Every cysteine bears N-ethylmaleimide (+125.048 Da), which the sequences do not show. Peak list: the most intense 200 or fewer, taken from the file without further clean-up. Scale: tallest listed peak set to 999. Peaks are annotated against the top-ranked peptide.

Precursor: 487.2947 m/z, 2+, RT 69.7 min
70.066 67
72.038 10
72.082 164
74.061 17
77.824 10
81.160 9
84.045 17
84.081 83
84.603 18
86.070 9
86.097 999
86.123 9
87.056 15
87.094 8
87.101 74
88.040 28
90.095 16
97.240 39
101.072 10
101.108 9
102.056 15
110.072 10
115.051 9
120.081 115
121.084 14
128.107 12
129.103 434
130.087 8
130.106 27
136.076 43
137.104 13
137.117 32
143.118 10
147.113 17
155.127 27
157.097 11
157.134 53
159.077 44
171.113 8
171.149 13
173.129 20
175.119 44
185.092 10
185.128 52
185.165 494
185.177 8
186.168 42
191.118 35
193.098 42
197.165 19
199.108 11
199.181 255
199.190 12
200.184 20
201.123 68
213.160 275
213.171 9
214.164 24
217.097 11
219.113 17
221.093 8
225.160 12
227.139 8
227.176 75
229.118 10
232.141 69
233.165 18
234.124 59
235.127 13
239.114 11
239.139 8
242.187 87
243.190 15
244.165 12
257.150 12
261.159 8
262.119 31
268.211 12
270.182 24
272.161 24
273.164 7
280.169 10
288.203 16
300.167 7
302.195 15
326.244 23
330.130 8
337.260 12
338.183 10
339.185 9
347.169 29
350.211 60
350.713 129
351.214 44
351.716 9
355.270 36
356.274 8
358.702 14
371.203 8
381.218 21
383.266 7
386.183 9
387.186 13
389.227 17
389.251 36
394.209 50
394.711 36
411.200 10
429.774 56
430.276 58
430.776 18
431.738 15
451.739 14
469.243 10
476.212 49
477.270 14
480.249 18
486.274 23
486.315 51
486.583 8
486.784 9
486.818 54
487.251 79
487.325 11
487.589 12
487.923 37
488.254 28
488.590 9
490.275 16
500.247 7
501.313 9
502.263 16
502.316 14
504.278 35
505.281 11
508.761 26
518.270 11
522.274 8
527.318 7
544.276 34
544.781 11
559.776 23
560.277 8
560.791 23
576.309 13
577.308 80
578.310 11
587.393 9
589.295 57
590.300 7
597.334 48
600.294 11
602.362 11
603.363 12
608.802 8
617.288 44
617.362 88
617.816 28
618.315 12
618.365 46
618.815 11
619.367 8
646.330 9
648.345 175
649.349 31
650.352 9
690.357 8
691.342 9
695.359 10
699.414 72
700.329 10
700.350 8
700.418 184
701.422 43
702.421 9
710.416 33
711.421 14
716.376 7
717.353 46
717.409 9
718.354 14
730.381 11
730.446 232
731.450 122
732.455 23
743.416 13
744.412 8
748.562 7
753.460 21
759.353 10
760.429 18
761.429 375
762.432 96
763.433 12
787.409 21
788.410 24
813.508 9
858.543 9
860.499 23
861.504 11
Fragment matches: 155.127 [y1]; 302.195 [y2]; 389.227 [y3]; 490.275 [y4]; 577.308 [y5]; 648.345 [y6]; 761.429 [y7]; 381.218 [y7^2]; 860.499 [y8]; 213.160 [b2]; 326.244 [b3]; 137.117 [y1-18]; 743.416 [y7-18]; 185.165 [a2]; 157.134 [internal IA-28]; 159.077 [internal AS]; 185.128 [internal IA]; 272.161 [internal IAS]; 72.082 [imm. V]; 74.061 [imm. T]; 86.097 [imm. L/I]; 120.081 [imm. F]; 121.084 [imm. F isotope]; 186.168 [a2 isotope]; 214.164 [b2 isotope]; 273.164 [internal IAS isotope]; 578.310 [y5 isotope]; 649.349 [y6 isotope]; 650.352 [y6 2nd isotope]; 762.432 [y7 isotope]; 763.433 [y7 2nd isotope]; 861.504 [y8 isotope]
Assignment: LVIASTSFK[Label:13C(6)15N(2)]
Assignment confidence: 0.99
Modifications: a heavy SILAC label on K9
Bonds covered: 8 of 8
From protein: COP9 signalosome complex subunit 1b (CSN1b, Q9VVU5)
Protein positions: 338-346
Species: Drosophila melanogaster
Measured neutral mass: 972.575 Da
Residues whose order the peaks leave open: none

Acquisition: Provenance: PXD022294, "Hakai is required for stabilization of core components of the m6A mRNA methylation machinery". Taxon: Drosophila melanogaster. Sample conditions: strain: S2R+; material: cells; silac mix: Hakai knockdown (heavy) vs lacZ control knockdown (light), forward. Enzyme: trypsin. Fragmentation by HCD; spectra measured on Q Exactive Plus.